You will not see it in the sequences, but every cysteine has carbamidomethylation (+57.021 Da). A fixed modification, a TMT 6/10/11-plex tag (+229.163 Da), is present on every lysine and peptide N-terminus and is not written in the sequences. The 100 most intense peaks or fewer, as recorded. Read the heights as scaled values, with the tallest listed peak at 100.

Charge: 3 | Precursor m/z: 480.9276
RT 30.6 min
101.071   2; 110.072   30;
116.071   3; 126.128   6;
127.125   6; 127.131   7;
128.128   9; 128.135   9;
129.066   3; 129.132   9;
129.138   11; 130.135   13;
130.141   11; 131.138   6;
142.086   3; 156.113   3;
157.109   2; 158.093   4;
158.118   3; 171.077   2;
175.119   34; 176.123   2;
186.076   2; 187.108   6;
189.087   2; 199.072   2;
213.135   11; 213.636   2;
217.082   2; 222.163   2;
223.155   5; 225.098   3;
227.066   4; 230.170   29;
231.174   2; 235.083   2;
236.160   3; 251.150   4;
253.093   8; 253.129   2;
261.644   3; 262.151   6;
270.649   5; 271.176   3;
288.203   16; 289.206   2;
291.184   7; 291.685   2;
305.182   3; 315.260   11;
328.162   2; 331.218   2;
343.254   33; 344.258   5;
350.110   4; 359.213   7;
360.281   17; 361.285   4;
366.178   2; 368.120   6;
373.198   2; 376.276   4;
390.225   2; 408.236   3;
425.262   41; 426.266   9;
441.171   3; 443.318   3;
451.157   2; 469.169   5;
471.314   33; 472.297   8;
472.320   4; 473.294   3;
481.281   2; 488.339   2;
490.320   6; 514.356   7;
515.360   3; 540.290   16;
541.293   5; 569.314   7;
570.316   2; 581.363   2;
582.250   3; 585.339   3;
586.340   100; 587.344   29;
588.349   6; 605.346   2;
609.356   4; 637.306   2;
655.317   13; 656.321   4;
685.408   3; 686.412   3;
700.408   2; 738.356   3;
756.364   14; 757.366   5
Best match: LQDVTDDHIR [confident]
Formula: C58[13C]4H102N17[15N]O21
Monoisotopic mass: 1439.7571 Da
Error: +2.7 ppm
Matched intensity: 81%
Organism: Mus musculus
Measured neutral mass: 1439.761 Da
Residues the ladder does not order: none
What each peak is:
175.119	y1
288.203	y2
425.262	y3
213.135	y3^2
540.290	y4
270.649	y4^2
655.317	y5
328.162	y5^2
756.364	y6
343.254	b1
471.314	b2
586.340	b3
685.408	b4
157.109	y1-H2O
158.093	y1-NH3
271.176	y2-NH3
408.236	y3-NH3
261.644	y4-H2O^2
637.306	y5-H2O
738.356	y6-H2O
569.314	b3-NH3
315.260	a1
443.318	a2
189.087	int TD-CO
199.072	int TD-H2O
217.082	int TD
223.155	int HI-CO
225.098	int DH-CO
251.150	int HI
253.093	int DH
366.178	int DHI
368.120	int DDH
469.169	int TDDH
101.071	imm(Q)
110.072	imm(H)
230.170	intact tag
126.128	tag reporter
127.125	tag reporter
127.131	tag reporter
128.128	tag reporter
128.135	tag reporter
129.132	tag reporter
129.138	tag reporter
130.135	tag reporter
130.141	tag reporter
131.138	tag reporter
176.123	y1 isotope
213.636	y3^2 isotope
231.174	intact tag isotope
289.206	y2 isotope
344.258	b1 isotope
426.266	y3 isotope
472.320	b2 isotope
541.293	y4 isotope
570.316	b3-NH3 isotope
587.344	b3 isotope
588.349	b3 2nd isotope
656.321	y5 isotope
686.412	b4 isotope
757.366	y6 isotope

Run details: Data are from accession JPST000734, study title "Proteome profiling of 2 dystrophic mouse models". Organism(s): Mus musculus. Recorded for this sample: strain: C57BL/6 background; material: tibialis anterior muscle; health: mixed: healthy and Duchenne muscular dystrophy models; time: 80 weeks of age; multiplexed genotypes: wild type, mdx, mdx52 (3 mice each); fraction: IEF fraction 37. The digesting enzyme was trypsin. Instrument: Q Exactive; fragmentation: HCD.